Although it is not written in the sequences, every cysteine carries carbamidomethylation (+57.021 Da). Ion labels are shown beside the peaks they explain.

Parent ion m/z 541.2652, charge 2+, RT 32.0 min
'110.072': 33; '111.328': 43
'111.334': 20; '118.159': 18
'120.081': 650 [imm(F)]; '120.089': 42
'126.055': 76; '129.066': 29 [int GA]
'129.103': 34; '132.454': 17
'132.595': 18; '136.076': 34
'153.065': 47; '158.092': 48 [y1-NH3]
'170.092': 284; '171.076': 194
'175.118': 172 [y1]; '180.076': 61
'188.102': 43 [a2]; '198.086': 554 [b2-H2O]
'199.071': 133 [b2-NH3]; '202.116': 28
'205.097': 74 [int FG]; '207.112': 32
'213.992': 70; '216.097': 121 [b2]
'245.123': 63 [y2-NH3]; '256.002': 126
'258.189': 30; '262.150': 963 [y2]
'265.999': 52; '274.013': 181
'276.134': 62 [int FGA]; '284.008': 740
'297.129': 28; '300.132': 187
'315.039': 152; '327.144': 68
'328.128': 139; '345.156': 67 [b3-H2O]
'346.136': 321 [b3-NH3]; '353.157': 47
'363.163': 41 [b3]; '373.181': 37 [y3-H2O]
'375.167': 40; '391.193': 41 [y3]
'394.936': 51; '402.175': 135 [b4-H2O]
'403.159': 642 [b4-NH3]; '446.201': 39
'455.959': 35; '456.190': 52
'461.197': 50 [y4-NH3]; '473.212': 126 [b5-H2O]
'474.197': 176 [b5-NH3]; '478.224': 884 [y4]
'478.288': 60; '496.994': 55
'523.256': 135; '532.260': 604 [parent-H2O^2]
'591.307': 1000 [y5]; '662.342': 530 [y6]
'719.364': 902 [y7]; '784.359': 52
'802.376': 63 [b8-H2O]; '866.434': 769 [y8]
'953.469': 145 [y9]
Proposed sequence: QSFGALSESR, probability 0.99
Modifications: none; Calculated monoisotopic mass: 1080.5200 Da; Precursor error: -3.8 ppm; Explained intensity: 74%; Backbone bonds with an ion: 9 of 9; Taxon: Homo sapiens; Neutral mass: 1080.516 Da; Order taken from the database: none

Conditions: organism=Homo sapiens. Fragmentation used: HCD.